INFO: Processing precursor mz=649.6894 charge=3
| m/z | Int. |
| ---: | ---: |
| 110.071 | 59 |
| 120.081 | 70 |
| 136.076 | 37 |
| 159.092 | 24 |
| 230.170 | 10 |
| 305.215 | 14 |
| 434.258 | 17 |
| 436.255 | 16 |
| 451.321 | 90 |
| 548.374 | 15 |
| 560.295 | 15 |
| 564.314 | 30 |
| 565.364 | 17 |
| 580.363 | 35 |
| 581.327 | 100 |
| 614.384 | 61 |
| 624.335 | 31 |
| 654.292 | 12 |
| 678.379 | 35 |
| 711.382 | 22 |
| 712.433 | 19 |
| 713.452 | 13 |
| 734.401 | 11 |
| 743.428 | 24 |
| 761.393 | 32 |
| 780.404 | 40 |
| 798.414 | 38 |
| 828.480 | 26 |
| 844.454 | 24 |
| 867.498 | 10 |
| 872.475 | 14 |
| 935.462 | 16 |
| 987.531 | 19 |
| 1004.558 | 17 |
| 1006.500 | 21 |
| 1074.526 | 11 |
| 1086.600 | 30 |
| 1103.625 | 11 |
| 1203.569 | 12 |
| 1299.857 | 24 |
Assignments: y(1)+ +K[TMTpro] = 451.321; y(2)+ +Y = 614.384; y(3)+ +V = 713.452; y(4)+ +D = 828.480; b(1)+ +[TMTpro]-E = 434.258; b(2)+ +F = 581.327; b(3)+ +P = 678.379; b(5)+ +PC[Carbamidomethyl] = 935.462; b(6)+ +A = 1006.500; PPC[Carbamidomethyl]AID internal = 654.292; immonium F = 120.081; immonium Y = 136.076; intact tag = 305.215
Candidate: [TMTpro]-EFPPC[Carbamidomethyl]AIDVYK[TMTpro]
How sure: secure, 99%
Mods: a TMTpro tag on the N-terminus, carbamidomethylation on C5 and a TMTpro tag on K11 | Elemental formula: C78[13C]14H141N15[15N]4O24S | Monoisotopic mass: 1946.0469 Da | Share of listed intensity explained: 46% | From protein: Aspartoacylase (Aspa, Q9R1T5) | Protein positions: 213-223 | Order not shown by the fragments: P4-C5

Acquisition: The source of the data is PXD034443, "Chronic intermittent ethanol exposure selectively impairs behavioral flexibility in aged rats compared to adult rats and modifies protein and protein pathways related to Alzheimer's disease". The analysed material came from Rattus norvegicus. Recorded for this sample: material: hippocampus; time: young adult (8 weeks old at start); tmt mix: ethanol gavage and water gavage rats; fraction: 3. The proteins were cleaved with trypsin. Measured on Q Exactive HF.